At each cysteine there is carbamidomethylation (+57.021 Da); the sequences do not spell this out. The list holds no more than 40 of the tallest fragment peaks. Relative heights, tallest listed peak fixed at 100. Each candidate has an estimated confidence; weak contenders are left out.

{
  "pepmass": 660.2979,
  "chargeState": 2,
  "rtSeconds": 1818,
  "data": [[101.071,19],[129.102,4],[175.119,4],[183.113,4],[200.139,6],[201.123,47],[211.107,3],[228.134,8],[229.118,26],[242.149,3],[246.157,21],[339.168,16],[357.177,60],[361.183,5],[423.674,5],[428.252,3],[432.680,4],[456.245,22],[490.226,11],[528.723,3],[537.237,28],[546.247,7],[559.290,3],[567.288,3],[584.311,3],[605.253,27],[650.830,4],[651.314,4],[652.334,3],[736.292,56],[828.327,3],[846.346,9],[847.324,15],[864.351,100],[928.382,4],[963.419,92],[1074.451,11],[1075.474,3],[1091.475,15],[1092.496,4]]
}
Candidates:
1. DLQVQMDEDAR	high
Modifications: none
Molecular formula: C52H86N16O22S
Calculated monoisotopic mass: 1318.5823 Da
Explained intensity: 92%
Bonds covered: 9 of 10
Measured neutral mass: 1318.581 Da
Identified fragments: 175.119 -> y1; 246.157 -> y2; 361.183 -> y3; 490.226 -> y4; 605.253 -> y5; 736.292 -> y6; 864.351 -> y7; 432.680 -> y7^2+; 963.419 -> y8; 1091.475 -> y9; 546.247 -> y9^2+; 229.118 -> b2; 357.177 -> b3; 456.245 -> b4; 846.346 -> y7-H2O; 847.324 -> y7-NH3; 423.674 -> y7-H2O^2+; 537.237 -> y9-H2O^2+; 211.107 -> b2-H2O; 339.168 -> b3-H2O; 201.123 -> a2; 428.252 -> a4; 200.139 -> int QV-CO; 228.134 -> int QV; 242.149 -> int LQ; 101.071 -> immonium Q

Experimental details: Recorded for this sample: run type: standard. Fragmentation used: HCD. The peptides are synthetic standards.